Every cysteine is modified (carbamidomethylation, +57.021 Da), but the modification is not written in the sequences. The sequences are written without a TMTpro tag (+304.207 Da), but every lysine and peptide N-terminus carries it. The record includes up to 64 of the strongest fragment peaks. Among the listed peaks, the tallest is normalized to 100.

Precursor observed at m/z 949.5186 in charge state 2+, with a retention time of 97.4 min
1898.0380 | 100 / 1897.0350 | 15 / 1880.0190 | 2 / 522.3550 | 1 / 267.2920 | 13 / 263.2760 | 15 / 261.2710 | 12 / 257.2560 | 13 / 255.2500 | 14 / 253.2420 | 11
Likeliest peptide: ASADQIEEEVAK, about even, 60%
Neutral mass: 1897.023 Da
Peaks accounted for:
522.3550: y2
1898.0380: precursor

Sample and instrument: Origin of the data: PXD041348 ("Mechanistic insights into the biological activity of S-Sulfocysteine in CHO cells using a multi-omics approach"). Sample: Cricetulus griseus. Recorded for this sample: run type: fraction series; strain: CHO-K1 GS; material: cells; extract: tryptic peptides, high pH reversed-phase fraction; fraction: fraction 1. The digest was prepared with trypsin. Run on timsTOF Pro.